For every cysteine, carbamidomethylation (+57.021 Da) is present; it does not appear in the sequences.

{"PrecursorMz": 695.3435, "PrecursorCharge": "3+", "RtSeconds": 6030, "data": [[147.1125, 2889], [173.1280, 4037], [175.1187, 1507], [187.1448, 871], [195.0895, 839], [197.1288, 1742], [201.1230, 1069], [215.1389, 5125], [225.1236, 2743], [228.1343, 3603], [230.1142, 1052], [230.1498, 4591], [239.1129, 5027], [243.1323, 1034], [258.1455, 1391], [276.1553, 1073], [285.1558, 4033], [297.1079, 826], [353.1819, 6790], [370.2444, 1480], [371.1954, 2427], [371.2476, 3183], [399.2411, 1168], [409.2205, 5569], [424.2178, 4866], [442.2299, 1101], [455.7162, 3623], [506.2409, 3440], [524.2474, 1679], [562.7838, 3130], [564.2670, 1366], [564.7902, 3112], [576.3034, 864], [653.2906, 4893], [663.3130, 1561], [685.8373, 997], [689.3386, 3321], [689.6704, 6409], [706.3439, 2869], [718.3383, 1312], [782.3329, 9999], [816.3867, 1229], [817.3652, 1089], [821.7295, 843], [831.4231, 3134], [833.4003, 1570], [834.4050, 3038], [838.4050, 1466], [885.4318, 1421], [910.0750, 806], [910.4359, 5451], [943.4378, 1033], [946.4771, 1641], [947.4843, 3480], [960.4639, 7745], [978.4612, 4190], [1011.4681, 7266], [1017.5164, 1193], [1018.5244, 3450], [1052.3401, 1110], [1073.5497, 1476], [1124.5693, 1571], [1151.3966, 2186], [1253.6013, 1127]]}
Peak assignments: 173.1280 internal SL-CO, 175.1187 y1, 187.1448 internal IT-CO, 197.1288 internal IT-H2O, 201.1230 internal SL, 215.1389 internal IT, 225.1236 internal LE-H2O, 230.1142 internal QT, 230.1498 internal TK, 243.1323 internal LE, 258.1455 internal KE, 409.2205 y3, 455.7162 y7 2+, 506.2409 y8 2+, 524.2474 y4, 562.7838 y9 2+, 653.2906 y5, 689.3386 prec-H2O 3+, 689.6704 prec-NH3 3+, 718.3383 b7, 782.3329 y6, 831.4231 b8, 833.4003 y14-NH3 2+, 838.4050 b15 2+, 885.4318 y15 2+, 910.4359 y7, 943.4378 b9-NH3, 960.4639 b9, 978.4612 y17 2+, 1011.4681 y8, 1073.5497 b10, 1124.5693 y9, 1253.6013 y10
Top candidate: KGESQTSLEITKEEDFSR
Posterior probability: 99%
Modifications: none
Elemental formula: C87H142N24O35
Theoretical neutral mass: 2083.0069 Da
Explained intensity: 60%
Backbone bonds with an ion: 12 of 17
Protein: T-complex protein 1 subunit gamma (TRIADDRAFT_50033, B3RS97)
Protein positions: 248-265
Order not fixed by the main ion series: G2-E3, S4-S7, F16-S17

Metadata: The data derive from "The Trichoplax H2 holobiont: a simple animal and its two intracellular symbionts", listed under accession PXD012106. Species: Trichoplax sp. H2. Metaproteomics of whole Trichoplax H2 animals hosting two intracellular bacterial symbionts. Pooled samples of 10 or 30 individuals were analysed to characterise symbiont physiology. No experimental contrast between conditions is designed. Experimental condition: material: whole animals. Cleaved with trypsin. Instrument and fragmentation method: Q Exactive, HCD.